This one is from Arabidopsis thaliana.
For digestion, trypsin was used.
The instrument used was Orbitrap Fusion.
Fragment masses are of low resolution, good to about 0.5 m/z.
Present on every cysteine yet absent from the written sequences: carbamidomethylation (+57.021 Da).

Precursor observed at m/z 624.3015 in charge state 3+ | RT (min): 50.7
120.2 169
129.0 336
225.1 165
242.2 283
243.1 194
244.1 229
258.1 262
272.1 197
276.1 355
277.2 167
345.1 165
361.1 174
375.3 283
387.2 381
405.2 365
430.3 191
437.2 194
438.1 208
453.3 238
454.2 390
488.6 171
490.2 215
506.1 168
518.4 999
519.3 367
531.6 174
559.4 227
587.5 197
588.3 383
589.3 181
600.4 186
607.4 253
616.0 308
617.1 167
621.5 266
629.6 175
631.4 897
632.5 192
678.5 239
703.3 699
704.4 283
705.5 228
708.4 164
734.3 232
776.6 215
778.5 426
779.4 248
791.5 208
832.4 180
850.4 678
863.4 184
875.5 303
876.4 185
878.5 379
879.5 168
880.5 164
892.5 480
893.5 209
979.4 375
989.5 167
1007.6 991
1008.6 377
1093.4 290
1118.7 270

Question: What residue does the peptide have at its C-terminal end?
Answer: Residue: lysine (K).

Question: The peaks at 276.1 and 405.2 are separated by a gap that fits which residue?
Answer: A difference of 129.1 is observed; it matches glutamate (E), residue mass 129.0.

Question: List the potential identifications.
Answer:
  GGMDKVDFENFLLEEK 99%

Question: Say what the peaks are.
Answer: 276.1: y2 | 405.2: y3 | 518.4: y4 | 631.4: y5 | 778.5: y6 | 892.5: y7 | 361.1: b4 | 588.3: b6 | 703.3: b7 | 850.4: b8 | 979.4: b9 | 490.2: b9(2+) | 1093.4: b10 | 734.3: b13(2+) | 863.4: b15(2+) | 129.0: y1-H2O | 258.1: y2-H2O | 387.2: y3-H2O | 875.5: y7-NH3 | 832.4: b8-H2O | 120.2: F immonium | 519.3: y4 iso1 | 589.3: b6 iso1 | 632.5: y5 iso1 | 704.4: b7 iso1 | 779.4: y6 iso1 | 876.4: y7-NH3 iso1 | 893.5: y7 iso1

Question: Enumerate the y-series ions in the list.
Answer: y2, y3, y4, y5, y6 and y7.

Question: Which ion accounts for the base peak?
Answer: The m/z 518.4 peak is y4, meaning the last 4 residues (LEEK), charge 1+.